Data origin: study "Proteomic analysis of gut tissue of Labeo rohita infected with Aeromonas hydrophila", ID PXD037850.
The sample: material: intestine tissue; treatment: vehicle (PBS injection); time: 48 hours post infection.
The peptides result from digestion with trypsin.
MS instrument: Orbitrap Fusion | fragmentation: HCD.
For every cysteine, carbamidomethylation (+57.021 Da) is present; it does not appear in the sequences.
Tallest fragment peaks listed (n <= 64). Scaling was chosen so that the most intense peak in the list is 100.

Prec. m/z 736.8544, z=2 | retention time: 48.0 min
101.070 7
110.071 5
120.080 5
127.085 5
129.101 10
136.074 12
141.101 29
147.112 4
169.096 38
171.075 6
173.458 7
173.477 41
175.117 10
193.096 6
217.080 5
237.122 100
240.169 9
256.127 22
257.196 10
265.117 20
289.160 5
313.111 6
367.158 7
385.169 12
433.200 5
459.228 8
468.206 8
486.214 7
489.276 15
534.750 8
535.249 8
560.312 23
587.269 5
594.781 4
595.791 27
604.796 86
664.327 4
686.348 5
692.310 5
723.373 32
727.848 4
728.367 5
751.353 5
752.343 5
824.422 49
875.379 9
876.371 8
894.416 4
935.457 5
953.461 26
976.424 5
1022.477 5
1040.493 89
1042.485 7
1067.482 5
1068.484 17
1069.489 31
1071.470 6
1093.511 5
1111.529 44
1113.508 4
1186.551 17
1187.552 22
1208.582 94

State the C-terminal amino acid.
Arginine, i.e. R.

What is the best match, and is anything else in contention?
TYPASETYASLNR
Certainty: high, 99%

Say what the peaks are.
136.07: Y immonium
141.10: int PA-CO
169.10: int PA
175.12: y1
217.08: int SE
237.12: a2
256.13: int PAS
265.12: b2
289.16: y2
385.17: int PASE
486.21: int PASET
489.28: y4
560.31: y5
595.79: y11-H2O^2+
604.80: y11^2+
723.37: y6
727.85: parent-H2O^2+
824.42: y7
935.46: y8-H2O
953.46: y8
1022.48: y9-H2O
1040.49: y9
1093.51: y10-H2O
1111.53: y10
1208.58: y11

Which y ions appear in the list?
y1, y2, y4, y5, y6, y7, y8, y9, y10 and y11.